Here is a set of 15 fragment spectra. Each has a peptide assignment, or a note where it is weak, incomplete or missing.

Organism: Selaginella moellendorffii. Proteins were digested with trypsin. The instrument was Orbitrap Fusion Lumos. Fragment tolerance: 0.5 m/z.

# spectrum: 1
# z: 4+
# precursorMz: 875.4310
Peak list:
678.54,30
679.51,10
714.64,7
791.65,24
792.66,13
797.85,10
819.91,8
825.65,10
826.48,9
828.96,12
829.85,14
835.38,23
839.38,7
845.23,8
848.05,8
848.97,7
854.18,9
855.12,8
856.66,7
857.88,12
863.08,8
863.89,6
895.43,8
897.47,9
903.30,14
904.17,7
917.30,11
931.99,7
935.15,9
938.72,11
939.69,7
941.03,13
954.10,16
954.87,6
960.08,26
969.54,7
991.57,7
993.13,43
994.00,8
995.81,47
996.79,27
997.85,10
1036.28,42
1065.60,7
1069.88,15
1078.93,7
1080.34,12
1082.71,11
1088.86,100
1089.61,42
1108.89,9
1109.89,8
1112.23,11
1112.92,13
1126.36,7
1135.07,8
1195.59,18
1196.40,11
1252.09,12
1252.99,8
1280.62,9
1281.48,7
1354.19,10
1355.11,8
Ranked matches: {"YAGTEVQ(deam)FDDAEHVLLKEDDLIGFLSTDDIK at M+1": "75%"}
Peaks accounted for: 678.54 (y6), 679.51 (y6 13C), 791.65 (y7), 792.66 (y7 13C), 797.85 (b21 3+), 897.47 (b8), 938.72 (y8), 939.69 (y8 13C), 993.13 (y26 3+), 995.81 (y9), 996.79 (y9 13C), 1036.28 (y27 3+), 1069.88 (y28 3+), 1088.86 (y29 3+), 1108.89 (y10), 1354.19 (b24 2+)

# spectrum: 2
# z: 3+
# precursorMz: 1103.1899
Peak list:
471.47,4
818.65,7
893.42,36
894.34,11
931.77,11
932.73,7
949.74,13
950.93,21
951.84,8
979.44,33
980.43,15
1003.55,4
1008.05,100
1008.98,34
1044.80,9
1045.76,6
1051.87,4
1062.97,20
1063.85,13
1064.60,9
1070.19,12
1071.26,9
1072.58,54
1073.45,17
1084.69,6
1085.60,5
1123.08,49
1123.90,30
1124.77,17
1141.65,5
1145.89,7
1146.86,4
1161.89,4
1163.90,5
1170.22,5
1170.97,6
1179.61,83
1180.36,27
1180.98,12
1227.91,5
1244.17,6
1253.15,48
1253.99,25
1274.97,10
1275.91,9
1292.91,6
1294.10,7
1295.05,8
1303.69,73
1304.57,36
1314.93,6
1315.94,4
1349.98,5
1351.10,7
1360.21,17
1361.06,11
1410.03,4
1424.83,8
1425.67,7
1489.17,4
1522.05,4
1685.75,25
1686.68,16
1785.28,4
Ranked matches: {"ISEEEITFLTEGGDPYSDEAAQALMHPN(deam)LK at M+1": "40%", "ISEEEITFLTEGGDPYSDEAAQ(deam)ALMHPNLK at M+1": "30%"}
Peaks accounted for, taking the likeliest candidate: 893.42 (y16 2+), 931.77 (b8-H2O), 932.73 (b8-H2O 13C), 949.74 (b8), 979.44 (y18 2+), 1008.05 (y19 2+), 1044.80 (b9-H2O), 1045.76 (b9-H2O 13C), 1062.97 (b9), 1063.85 (b9 13C), 1072.58 (y20 2+), 1123.08 (y21 2+), 1145.89 (b10-H2O), 1146.86 (b10-H2O 13C), 1163.90 (b10), 1170.97 (y22-H2O 2+), 1179.61 (y22 2+), 1227.91 (b23 2+), 1253.15 (y23 2+), 1274.97 (b11-H2O), 1275.91 (b11-H2O 13C), 1292.91 (b11), 1295.05 (y24-H2O 2+), 1303.69 (y24 2+), 1360.21 (y25 2+), 1424.83 (y26 2+), 1522.05 (b14)

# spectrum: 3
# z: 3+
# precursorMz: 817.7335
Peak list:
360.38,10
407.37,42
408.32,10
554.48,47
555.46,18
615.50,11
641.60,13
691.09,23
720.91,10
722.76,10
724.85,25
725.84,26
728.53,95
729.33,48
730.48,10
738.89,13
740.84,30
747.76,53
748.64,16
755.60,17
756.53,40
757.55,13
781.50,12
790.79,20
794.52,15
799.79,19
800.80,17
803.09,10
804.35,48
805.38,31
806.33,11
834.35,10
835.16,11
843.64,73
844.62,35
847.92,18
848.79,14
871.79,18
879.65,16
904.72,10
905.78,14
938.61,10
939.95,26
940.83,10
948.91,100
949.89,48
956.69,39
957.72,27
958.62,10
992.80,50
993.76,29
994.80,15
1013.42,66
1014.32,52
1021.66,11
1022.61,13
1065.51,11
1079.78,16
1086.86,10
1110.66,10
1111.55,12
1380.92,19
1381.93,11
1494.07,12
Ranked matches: {"M(ox)LVYQDLLSGDELLSDSFPYK at M+2": "65%", "M(ox)LVYQ(deam)DLLSGDELLSDSFPYK at M+1": "35%"}
Organism: Selaginella moellendorffii
Peaks accounted for, taking the likeliest candidate: 360.38 (b3), 407.37 (y3), 408.32 (y3 13C), 554.48 (y4), 555.46 (y4 13C), 641.60 (y5), 691.09 (b12 2+), 747.76 (b13 2+), 756.53 (y6), 757.55 (y6 13C), 804.35 (b14 2+), 843.64 (y7), 844.62 (y7 13C), 847.92 (b15 2+), 879.65 (b7), 938.61 (y8-H2O), 948.91 (b17 2+), 956.69 (y8), 957.72 (y8 13C), 992.80 (b8), 993.76 (b8 13C), 1013.42 (b18-H2O 2+), 1079.78 (b9), 1380.92 (b12), 1381.93 (b12 13C)

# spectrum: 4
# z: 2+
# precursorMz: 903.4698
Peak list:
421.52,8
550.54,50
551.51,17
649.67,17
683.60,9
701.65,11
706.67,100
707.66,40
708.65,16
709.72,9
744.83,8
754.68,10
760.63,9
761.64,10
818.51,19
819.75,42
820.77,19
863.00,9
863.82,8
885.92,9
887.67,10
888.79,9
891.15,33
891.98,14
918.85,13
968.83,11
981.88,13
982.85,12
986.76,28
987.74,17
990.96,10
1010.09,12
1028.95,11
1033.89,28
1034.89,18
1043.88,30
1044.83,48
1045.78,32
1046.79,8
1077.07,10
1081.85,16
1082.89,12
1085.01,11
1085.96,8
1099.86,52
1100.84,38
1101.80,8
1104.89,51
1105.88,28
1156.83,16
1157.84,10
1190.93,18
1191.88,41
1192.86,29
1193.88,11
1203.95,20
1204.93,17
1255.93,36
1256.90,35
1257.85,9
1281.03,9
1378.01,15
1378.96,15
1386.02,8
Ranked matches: {"ETEELVADVLGVEVFR at M+1": "99%"}
Theoretical neutral mass: 1803.9254 Da | Organism: Selaginella moellendorffii | Residues the ladder does not order: E1-L5, V14-R16
Peaks accounted for: 421.52 (y3), 550.54 (y4), 551.51 (y4 13C), 649.67 (y5), 683.60 (b6-H2O), 701.65 (b6), 706.67 (y6), 707.66 (y6 13C), 744.83 (a7), 754.68 (b7-H2O), 819.75 (y7), 820.77 (y7 13C), 887.67 (b8), 918.85 (y8), 986.76 (b9), 987.74 (b9 13C), 1033.89 (y9), 1034.89 (y9 13C), 1081.85 (b10-H2O), 1082.89 (b10-H2O 13C), 1099.86 (b10), 1100.84 (b10 13C), 1104.89 (y10), 1105.88 (y10 13C), 1156.83 (b11), 1157.84 (b11 13C), 1203.95 (y11), 1204.93 (y11 13C), 1255.93 (b12), 1256.90 (b12 13C)

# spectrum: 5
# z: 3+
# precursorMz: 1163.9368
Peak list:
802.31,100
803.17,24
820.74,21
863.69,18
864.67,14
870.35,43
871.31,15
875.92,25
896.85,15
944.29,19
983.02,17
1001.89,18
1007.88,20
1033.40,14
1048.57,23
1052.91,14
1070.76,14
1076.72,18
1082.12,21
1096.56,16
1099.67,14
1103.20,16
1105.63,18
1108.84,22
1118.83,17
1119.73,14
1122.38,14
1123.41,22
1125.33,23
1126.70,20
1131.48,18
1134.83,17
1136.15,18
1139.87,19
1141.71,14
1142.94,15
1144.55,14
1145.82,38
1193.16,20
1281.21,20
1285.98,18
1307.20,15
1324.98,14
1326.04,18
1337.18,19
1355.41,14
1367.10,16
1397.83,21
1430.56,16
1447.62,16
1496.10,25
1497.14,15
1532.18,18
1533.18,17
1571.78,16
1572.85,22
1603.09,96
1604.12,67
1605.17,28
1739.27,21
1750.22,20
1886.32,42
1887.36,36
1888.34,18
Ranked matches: no confident match

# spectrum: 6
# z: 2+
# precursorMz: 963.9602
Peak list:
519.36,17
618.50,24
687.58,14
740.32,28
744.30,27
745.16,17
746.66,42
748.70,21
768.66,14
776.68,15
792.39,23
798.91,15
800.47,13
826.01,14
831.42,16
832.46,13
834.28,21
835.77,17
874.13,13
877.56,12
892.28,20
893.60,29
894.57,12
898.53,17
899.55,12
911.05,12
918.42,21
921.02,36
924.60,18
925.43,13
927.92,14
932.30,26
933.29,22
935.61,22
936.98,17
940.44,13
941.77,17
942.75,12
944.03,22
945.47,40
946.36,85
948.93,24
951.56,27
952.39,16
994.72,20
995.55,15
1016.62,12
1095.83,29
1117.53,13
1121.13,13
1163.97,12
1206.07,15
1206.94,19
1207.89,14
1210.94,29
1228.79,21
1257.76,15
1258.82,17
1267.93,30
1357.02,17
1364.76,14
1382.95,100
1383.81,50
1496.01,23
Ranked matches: {"GSISSLN(deam)GDTTFQVQDTR": "98%"}
Theoretical neutral mass: 1925.8967 Da | Precursor error: +4.8 ppm | Residues the ladder does not order: G1-S2, Q15-R18
Peaks accounted for: 519.36 (y4), 618.50 (y5), 746.66 (y6), 748.70 (y13 2+), 835.77 (y15 2+), 892.28 (y16 2+), 893.60 (y7), 894.57 (y7 13C), 994.72 (y8), 995.55 (y8 13C), 1016.62 (b11-H2O), 1095.83 (y9), 1210.94 (y10), 1267.93 (y11), 1382.95 (y12), 1383.81 (y12 13C), 1496.01 (y13)

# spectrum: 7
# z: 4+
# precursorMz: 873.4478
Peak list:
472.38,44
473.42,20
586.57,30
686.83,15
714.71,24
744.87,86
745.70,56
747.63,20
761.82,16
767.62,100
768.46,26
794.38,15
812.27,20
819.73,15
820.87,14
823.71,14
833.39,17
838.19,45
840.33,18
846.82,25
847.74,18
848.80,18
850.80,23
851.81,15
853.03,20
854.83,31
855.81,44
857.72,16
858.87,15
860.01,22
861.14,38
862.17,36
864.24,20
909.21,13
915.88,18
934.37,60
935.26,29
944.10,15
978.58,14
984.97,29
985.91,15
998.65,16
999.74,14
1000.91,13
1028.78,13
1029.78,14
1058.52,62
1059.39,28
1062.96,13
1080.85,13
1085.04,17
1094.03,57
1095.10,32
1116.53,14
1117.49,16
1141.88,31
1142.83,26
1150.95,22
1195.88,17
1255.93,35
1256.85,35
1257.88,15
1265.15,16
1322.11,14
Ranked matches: {"KWAELDTGSTTLAFTPLEQ(deam)HETAITGGVQTASK at M+1": "35%", "KWAELDTGSTTLAFTPLEQHETAITGGVQTASK at M+2": "5%"}
Peaks accounted for, taking the likeliest candidate: 767.62 (y22 3+), 934.37 (y18 2+ or b26 3+), 984.97 (y19 2+), 1058.52 (y20 2+), 1094.03 (y21 2+), 1150.95 (y22 2+), 1265.15 (b23 2+), 1322.11 (b24 2+)

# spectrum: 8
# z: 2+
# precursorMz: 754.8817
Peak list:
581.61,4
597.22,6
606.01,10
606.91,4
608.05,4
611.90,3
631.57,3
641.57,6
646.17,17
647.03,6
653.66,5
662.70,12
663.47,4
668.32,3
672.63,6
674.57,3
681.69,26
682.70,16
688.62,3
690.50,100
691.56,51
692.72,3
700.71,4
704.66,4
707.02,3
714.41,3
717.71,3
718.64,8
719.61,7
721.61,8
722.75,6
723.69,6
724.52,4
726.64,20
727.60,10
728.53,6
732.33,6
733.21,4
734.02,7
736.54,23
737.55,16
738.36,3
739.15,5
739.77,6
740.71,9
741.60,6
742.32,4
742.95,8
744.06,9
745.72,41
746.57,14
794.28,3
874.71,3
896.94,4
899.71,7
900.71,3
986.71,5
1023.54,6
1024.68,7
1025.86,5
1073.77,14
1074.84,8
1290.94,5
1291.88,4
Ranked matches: {"ALLHSSHMFHEAK at M+1": "99%"}
Theoretical neutral mass: 1506.7402 Da | Residues the ladder does not order: A1-L2, H7-M8, H10-E11
Peaks accounted for: 606.01 (y10 2+), 631.57 (y5), 646.17 (b11 2+), 662.70 (y11 2+), 681.69 (b12 2+), 745.72 (prec-H2O 2+), 899.71 (y7), 900.71 (y7 13C), 986.71 (y8), 1024.68 (b9), 1025.86 (b9 13C), 1073.77 (y9), 1074.84 (y9 13C), 1290.94 (b11), 1291.88 (b11 13C)

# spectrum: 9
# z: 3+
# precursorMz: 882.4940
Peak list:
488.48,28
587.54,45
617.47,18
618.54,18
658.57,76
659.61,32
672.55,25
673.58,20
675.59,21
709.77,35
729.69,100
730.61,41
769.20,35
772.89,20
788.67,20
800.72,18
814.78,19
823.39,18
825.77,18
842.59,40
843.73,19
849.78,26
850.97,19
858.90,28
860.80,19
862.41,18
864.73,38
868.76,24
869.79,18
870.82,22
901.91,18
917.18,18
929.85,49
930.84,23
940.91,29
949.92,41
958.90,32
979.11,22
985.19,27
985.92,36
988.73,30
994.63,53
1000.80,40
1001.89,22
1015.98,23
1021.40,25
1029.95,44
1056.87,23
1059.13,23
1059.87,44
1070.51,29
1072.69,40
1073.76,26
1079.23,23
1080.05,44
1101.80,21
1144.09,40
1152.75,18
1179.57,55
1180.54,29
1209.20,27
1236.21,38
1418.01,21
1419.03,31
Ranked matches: {"EKLDSTVISQPAIYVASLAAVEALR at M+1": "80%", "EKLDSTVISQ(deam)PAIYVASLAAVEALR": "20%"}
Peaks accounted for, taking the likeliest candidate: 488.48 (y4), 587.54 (y5), 658.57 (y6), 659.61 (y6 13C), 729.69 (y7), 730.61 (y7 13C), 772.89 (y15 2+), 823.39 (b15 2+), 842.59 (y8), 843.73 (y8 13C), 849.78 (b16-H2O 2+), 858.90 (b16 2+), 929.85 (y9), 930.84 (y9 13C), 958.90 (b18 2+), 985.19 (b19-H2O 2+), 1000.80 (y10), 1001.89 (y10 13C), 1029.95 (b20 2+), 1070.51 (b21-H2O 2+), 1079.23 (b21 2+), 1101.80 (b10), 1144.09 (b22 2+), 1179.57 (b23 2+)

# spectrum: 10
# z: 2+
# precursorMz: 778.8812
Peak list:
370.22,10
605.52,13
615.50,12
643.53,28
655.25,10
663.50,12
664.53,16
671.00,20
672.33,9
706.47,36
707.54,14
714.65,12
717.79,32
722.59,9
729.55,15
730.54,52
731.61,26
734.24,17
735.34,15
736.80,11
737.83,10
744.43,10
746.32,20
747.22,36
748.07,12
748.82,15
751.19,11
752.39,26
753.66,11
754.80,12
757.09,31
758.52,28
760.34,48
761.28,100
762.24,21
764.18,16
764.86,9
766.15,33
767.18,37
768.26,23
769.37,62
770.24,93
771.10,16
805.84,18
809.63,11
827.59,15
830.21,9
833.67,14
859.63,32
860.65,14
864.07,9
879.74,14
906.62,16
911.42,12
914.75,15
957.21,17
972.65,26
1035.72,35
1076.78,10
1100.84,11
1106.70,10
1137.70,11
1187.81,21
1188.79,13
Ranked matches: {"PSGQSQLESPIEER": "75%"}
Peaks accounted for: 370.22 (b4), 643.53 (y5), 730.54 (y6), 731.61 (y6 13C), 770.24 (prec-H2O 2+), 827.59 (b8), 859.63 (y7), 860.65 (y7 13C), 972.65 (y8), 1100.84 (y9), 1106.70 (b11-H2O), 1187.81 (y10), 1188.79 (y10 13C)

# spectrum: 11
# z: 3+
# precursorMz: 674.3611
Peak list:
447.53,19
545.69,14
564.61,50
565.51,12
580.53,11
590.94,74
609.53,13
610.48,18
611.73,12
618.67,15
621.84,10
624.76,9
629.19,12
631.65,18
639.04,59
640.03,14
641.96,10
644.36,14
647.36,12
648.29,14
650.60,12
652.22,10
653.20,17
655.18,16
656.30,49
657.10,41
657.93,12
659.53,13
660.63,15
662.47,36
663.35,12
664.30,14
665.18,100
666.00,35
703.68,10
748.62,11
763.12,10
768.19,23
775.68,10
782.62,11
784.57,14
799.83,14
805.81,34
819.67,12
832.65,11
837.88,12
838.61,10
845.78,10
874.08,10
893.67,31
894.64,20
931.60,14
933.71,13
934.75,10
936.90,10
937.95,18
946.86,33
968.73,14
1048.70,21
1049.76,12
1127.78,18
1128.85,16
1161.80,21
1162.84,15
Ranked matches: {"KGGTEHLGLPVFNSVHEAK at M+1": "25%"}
Peaks accounted for: 447.53 (b9 2+), 545.69 (b11 2+), 564.61 (y10 2+), 610.48 (b6), 784.57 (y7), 837.88 (b16 2+), 893.67 (b9), 894.64 (b9 13C), 931.60 (y8), 946.86 (y18 2+), 1127.78 (y10), 1128.85 (y10 13C)

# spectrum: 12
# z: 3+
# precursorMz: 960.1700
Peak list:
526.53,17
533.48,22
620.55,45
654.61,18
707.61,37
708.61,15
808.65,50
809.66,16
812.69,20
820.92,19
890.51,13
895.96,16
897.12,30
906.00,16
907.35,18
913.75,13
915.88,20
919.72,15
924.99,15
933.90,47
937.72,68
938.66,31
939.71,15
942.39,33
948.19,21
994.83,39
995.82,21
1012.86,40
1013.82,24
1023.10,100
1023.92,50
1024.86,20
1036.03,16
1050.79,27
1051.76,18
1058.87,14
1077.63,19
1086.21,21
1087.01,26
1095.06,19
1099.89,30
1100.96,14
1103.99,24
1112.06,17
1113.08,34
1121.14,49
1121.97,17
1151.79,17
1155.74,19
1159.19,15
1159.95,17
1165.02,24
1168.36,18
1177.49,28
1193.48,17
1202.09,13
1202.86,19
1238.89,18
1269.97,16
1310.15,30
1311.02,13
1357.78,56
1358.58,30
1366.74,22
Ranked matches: {"GIELLQGTTVSGLDIAASTLETSSGDTIK at M+1": "98%"}
Theoretical neutral mass: 2876.4866 Da | Organism: Selaginella moellendorffii | Residues the ladder does not order: G1-L5, G7-T8, G12-L13, D14-A17, D26-T27, I28-K29
Peaks accounted for: 526.53 (b5), 533.48 (y5), 620.55 (y6), 654.61 (b6), 707.61 (y7), 708.61 (y7 13C), 808.65 (y8), 809.66 (y8 13C), 812.69 (b8), 820.92 (b17 2+), 913.75 (b9), 919.72 (y9-H2O), 933.90 (y19 2+), 937.72 (y9), 938.66 (y9 13C), 994.83 (b10-H2O), 1012.86 (b10), 1013.82 (b10 13C), 1036.03 (b21 2+), 1050.79 (y10), 1051.76 (y10 13C), 1099.89 (b11), 1100.96 (b11 13C), 1151.79 (y11), 1202.09 (b25 2+), 1238.89 (y12), 1269.97 (b13), 1310.15 (b27 2+)

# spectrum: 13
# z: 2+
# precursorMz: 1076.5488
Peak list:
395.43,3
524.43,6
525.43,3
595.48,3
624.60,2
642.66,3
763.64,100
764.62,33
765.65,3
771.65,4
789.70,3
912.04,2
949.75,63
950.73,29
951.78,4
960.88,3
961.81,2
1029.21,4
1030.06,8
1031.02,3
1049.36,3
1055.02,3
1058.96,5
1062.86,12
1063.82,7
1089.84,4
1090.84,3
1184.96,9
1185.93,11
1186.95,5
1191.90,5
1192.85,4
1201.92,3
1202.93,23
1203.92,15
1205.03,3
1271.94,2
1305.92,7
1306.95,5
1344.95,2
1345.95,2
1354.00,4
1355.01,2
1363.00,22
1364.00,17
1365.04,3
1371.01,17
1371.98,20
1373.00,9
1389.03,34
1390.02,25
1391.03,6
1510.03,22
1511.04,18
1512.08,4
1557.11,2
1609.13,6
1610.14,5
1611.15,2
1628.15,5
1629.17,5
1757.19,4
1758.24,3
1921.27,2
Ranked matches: {"VLATSAVFGNEIWPAAEYGR at M+1": "99%"}
Theoretical neutral mass: 2150.0797 Da | Residues the ladder does not order: V1-A6, P14-A15, Y18-R20
Peaks accounted for: 395.43 (y3), 524.43 (y4), 525.43 (y4 13C), 595.48 (y5), 624.60 (b7-H2O), 642.66 (b7), 763.64 (y7), 764.62 (y7 13C), 771.65 (b8-H2O), 789.70 (b8), 949.75 (y8), 950.73 (y8 13C), 960.88 (b10), 1062.86 (y9), 1063.82 (y9 13C), 1089.84 (b11), 1090.84 (b11 13C), 1184.96 (b12-H2O), 1185.93 (b12-NH3), 1186.95 (b12-NH3 13C), 1191.90 (y10), 1192.85 (y10 13C), 1202.93 (b12), 1203.92 (b12 13C), 1305.92 (y11), 1306.95 (y11 13C), 1344.95 (y12-H2O), 1363.00 (y12), 1364.00 (y12 13C), 1371.01 (b13-H2O), 1371.98 (b13-NH3), 1373.00 (b13-NH3 13C), 1389.03 (b13), 1390.02 (b13 13C), 1510.03 (y13), 1511.04 (y13 13C), 1557.11 (b15), 1609.13 (y14), 1628.15 (b16), 1629.17 (b16 13C), 1757.19 (b17), 1758.24 (b17 13C), 1921.27 (y18-H2O)

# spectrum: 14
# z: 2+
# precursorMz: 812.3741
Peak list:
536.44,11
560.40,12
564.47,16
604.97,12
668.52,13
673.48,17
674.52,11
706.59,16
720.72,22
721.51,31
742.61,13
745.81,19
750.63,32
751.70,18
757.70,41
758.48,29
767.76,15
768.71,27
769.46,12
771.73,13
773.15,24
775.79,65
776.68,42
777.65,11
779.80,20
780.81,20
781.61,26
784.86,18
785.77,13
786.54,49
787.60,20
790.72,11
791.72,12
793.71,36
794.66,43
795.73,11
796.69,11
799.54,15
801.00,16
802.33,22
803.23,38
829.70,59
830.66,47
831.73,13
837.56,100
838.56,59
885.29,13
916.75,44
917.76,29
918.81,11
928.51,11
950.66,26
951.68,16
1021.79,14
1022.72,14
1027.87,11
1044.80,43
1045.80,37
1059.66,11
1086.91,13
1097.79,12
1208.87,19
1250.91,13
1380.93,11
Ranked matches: {"LEDEDAISWELM(ox)R at M+1": "98%"}
Theoretical neutral mass: 1621.7294 Da | Organism: Selaginella moellendorffii | Residues the ladder does not order: L1-E2, D3-D5, E10-R13
Peaks accounted for: 564.47 (y4), 673.48 (b6), 750.63 (y5), 751.70 (y5 13C), 786.54 (b7), 787.60 (b7 13C), 803.23 (prec-H2O 2+), 837.56 (y6), 838.56 (y6 13C), 950.66 (y7), 951.68 (y7 13C), 1021.79 (y8), 1059.66 (b9), 1380.93 (y11)

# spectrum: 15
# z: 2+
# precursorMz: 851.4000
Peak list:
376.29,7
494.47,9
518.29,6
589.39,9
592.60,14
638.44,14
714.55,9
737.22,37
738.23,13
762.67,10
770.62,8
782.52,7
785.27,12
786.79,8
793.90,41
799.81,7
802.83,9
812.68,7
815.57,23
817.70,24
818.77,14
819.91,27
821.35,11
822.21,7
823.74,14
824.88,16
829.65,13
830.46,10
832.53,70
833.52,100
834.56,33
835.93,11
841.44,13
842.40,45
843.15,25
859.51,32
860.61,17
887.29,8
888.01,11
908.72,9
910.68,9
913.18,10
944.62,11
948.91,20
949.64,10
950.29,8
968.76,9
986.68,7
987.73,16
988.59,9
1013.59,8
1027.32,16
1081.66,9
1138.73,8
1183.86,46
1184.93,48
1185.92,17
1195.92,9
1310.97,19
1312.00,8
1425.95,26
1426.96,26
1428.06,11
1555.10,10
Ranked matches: {"DLSSDPVKPAANDDEK at M+1": "75%", "DLSSDPVKPAAN(deam)DDEK": "15%"}
Organism: Selaginella moellendorffii
Peaks accounted for, taking the likeliest candidate: 494.47 (y9 2+), 518.29 (b5), 592.60 (y11 2+), 714.55 (b7), 737.22 (y14 2+), 762.67 (y7), 859.51 (y8), 860.61 (y8 13C), 987.73 (y9), 988.59 (y9 13C), 1081.66 (b11), 1183.86 (y11), 1195.92 (b12), 1310.97 (b13), 1312.00 (b13 13C), 1425.95 (b14), 1426.96 (b14 13C), 1555.10 (b15)